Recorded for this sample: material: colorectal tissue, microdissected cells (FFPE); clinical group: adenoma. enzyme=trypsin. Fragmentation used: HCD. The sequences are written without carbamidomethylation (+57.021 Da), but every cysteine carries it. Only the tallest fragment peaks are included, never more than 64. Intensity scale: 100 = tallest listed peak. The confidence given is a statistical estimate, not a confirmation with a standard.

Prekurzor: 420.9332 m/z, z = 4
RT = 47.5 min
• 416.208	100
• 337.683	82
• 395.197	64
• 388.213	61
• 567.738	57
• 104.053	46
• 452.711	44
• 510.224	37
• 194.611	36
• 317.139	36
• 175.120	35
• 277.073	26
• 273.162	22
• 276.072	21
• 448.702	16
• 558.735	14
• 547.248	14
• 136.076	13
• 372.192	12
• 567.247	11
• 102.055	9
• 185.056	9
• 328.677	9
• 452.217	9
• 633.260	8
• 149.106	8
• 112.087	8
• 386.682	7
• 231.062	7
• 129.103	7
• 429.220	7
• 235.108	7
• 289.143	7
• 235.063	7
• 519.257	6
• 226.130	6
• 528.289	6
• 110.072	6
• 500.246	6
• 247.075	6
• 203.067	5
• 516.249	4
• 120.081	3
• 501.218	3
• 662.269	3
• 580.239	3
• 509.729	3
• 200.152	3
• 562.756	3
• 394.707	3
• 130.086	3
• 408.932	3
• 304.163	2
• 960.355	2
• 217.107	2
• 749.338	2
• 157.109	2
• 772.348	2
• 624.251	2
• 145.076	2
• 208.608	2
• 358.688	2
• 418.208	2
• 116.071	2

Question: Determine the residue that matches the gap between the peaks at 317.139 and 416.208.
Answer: Spacing 99.069 -> valine (V), residue mass 99.068.

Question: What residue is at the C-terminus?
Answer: Residue: arginine (R).

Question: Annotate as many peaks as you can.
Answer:
y1 +R 175.120
y4++ +VRD 273.162
y5++ +E 337.683
y6++ +N[Deamidated] 395.197
y7++ +D 452.711
y8++ +D 510.224
y9++ +D 567.738
y10++ +M 633.260
b2 +RC 317.139
b3 +V 416.208
b3++ 208.608
b4 +M 547.248
y1-H2O 157.109
y3-NH3 429.220
y4-NH3 528.289
y5-H2O++ 328.677
y6-NH3++ 386.682
y8-H2O++ 501.218
y9-H2O++ 558.735
y10-H2O++ 624.251
a2 289.143
a3 388.213
a4 519.257
int. DD-CO 203.067
int. DD 231.062
int. MD 247.075
int. N[Deamidated]EVR 500.246
immonium E 102.055
immonium M 104.053
immonium R-NH3 112.087

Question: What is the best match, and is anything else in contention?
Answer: RCVMDDDN[Deamidated]EVRDR, almost certain, 99%

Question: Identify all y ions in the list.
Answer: y1, y4, y5, y6, y7, y8, y9 and y10.